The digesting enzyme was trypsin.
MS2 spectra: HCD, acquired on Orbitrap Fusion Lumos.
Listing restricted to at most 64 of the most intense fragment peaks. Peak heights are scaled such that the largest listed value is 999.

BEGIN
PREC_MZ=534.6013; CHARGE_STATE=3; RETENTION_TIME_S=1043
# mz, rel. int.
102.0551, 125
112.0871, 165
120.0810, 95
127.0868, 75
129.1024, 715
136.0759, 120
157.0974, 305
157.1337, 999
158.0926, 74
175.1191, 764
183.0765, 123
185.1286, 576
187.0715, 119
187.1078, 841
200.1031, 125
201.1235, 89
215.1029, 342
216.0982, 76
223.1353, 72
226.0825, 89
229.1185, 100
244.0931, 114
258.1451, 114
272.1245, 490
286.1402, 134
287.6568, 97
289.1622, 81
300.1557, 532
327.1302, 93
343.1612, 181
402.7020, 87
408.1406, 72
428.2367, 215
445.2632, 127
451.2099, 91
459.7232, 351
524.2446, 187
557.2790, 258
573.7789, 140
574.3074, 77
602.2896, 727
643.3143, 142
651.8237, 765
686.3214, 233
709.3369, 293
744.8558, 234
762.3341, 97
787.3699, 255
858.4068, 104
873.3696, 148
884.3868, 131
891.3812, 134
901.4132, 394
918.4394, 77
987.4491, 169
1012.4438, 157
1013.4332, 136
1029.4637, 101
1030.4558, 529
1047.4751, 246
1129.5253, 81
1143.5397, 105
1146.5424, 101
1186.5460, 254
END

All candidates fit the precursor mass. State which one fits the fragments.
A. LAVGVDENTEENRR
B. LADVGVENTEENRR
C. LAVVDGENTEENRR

Final answer: B, LADVGVENTEENRR. The b and y ion matches total 13 for A, 18 for B and 13 for C.

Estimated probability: 99%
Ions assigned:
102.0551  E immonium
112.0871  R-NH3 immonium
129.1024  int(VG-CO)
157.0974  int(VG)
157.1337  a2
158.0926  y1-NH3
175.1191  y1
185.1286  b2
187.0715  int(AD)
187.1078  int(DV-CO)
201.1235  int(VE-CO)
215.1029  int(DV)
216.0982  int(NT)
223.1353  y3 2+
226.0825  int(EN-H2O)
229.1185  int(VE)
244.0931  int(EN)
272.1245  int(DVG)
286.1402  int(ADV)
287.6568  y4 2+
300.1557  b3
343.1612  int(VEN)
402.7020  y6 2+
428.2367  y3-NH3
445.2632  y3
451.2099  y7-NH3 2+
459.7232  y7 2+
524.2446  y8 2+
557.2790  y4-NH3
573.7789  y9 2+
574.3074  y4
602.2896  y10 2+
643.3143  y11-NH3 2+
651.8237  y11 2+
686.3214  y5-NH3
709.3369  y12 2+
744.8558  y13 2+
787.3699  y6-NH3
901.4132  y7-NH3
918.4394  y7
1029.4637  y8-H2O
1030.4558  y8-NH3
1047.4751  y8
1129.5253  y9-NH3
1146.5424  y9
1186.5460  y10-NH3